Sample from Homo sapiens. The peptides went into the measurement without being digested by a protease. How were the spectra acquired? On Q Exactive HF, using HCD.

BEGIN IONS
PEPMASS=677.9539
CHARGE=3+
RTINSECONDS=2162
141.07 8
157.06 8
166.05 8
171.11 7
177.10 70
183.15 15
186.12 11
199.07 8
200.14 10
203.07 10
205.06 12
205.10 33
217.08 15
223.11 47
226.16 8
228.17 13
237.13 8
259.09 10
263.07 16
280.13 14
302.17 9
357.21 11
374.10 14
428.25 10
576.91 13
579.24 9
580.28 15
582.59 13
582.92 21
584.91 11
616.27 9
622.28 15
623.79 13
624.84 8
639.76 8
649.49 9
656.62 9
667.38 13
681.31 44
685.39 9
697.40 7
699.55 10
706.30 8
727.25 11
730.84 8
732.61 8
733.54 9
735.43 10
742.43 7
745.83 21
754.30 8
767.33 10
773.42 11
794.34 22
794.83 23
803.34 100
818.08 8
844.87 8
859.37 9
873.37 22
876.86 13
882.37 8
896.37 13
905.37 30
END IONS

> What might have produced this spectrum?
{"KVEAKEESEESDEDM(+15.99)GFG": "99%"}

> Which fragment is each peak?
199.07 [int(ES-H2O)], 200.14 [int(AK)], 203.07 [int(SD)], 205.06 [int(M(+15.99)G)], 205.10 [y2-H2O+], 217.08 [int(ES)], 223.11 [y2+], 228.17 [b2+], 259.09 [int(EE)], 263.07 [int(DM(+15.99))], 280.13 [y3+], 357.21 [b3+], 428.25 [b4+], 580.28 [b10++], 623.79 [b11++], 656.62 [parent-CH4SO+++], 667.38 [b6-H2O+], 681.31 [b12++], 685.39 [b6+], 745.83 [b13++], 794.34 [b14-H2O++], 794.83 [b14-NH3++], 803.34 [b14++], 876.86 [b15++], 896.37 [b16-H2O++], 905.37 [b16++]

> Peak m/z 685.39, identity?
m/z 685.39 is identified as b6+, representing the first 6 residues (KVEAKE), charge 1+.

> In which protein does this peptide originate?
Putative ribosomal protein uL10-like (RPLP0P6, Q8NHW5), residues 297 to 314 (not unique: other genes encoding it, 1).

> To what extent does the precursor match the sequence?
Calc. m/z 677.9494, error +6.7 ppm.

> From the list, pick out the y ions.
y2 and y3.